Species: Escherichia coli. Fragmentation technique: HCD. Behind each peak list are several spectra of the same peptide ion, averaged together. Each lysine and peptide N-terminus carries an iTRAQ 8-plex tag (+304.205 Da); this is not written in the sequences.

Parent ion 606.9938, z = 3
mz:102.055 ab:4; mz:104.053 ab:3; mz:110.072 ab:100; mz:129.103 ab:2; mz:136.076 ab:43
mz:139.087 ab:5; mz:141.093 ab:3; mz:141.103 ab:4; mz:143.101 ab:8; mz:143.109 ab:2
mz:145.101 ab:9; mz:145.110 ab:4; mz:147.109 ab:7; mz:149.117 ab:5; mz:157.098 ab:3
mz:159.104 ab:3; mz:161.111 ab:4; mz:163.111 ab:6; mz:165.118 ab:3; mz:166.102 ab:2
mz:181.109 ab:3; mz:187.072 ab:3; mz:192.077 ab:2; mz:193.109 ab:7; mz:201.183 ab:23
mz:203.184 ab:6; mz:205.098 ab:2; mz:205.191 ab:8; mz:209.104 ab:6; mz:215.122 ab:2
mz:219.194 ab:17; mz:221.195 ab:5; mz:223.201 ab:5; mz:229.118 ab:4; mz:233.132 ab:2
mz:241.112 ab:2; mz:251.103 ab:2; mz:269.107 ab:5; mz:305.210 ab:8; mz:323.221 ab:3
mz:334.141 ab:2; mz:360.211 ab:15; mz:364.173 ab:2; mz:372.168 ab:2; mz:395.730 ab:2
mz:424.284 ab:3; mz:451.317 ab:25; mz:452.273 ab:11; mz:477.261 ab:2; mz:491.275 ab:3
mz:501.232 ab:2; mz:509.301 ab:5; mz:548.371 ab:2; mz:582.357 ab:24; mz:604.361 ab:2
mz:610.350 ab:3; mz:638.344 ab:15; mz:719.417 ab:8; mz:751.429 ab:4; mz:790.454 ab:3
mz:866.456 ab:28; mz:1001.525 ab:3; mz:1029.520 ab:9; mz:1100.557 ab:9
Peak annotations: y1 at 451.317 | y2 at 582.357 | y3 at 719.417 | y3^2+ at 360.211 | y4 at 790.454 | y4^2+ at 395.730 | y5^2+ at 477.261 | b2 at 509.301 | b3 at 638.344 | b4 at 751.429 | b5 at 866.456 | b6 at 1029.520 | b7 at 1100.557 | a1 at 424.284 | a3 at 610.350 | a6 at 1001.525 | internal AH-CO at 181.109 | internal GE at 187.072 | internal AH at 209.104 | internal LD at 229.118 | internal HM-CO at 241.112 | internal HM at 269.107 | internal YAH at 372.168 | E immonium at 102.055 | M immonium at 104.053 | H immonium at 110.072 | Y immonium at 136.076 | intact tag at 305.210
Top candidate: FGELDYAHMK, 99%
Bond coverage: 8 of 9
Species: Escherichia coli